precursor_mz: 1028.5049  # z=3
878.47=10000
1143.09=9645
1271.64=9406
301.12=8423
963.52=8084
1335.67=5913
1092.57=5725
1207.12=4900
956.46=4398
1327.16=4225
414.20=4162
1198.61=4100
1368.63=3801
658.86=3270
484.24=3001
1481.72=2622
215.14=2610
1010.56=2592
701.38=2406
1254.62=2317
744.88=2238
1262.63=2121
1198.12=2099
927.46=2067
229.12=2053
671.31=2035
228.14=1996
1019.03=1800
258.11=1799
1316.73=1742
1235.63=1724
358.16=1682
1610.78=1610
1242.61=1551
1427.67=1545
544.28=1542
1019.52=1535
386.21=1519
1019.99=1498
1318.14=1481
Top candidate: DANLQEQTEEGLPAVGDEQLARW(+15.99)LQTR
ID confidence: doubtful
Could also be: none
Neutral mass: 3082.493 Da
Peak assignments:
658.86	y10^2
744.88	y12^2
878.47	y15^2
963.52	y17^2
1092.57	y19^2
1143.09	y20^2
1207.12	y21^2
1271.64	y22^2
1335.67	y23^2
301.12	b3
414.20	b4
671.31	b6
701.38	y5-H2O
1019.03	y18-H2O^2
1019.52	y18-NH3^2
1198.12	y21-H2O^2
1198.61	y21-NH3^2
1262.63	y22-H2O^2
1327.16	y23-NH3^2
386.21	a4
228.14	NL internal
258.11	QE internal

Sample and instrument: Enzyme: trypsin. How were the spectra acquired? On Orbitrap Fusion, using HCD.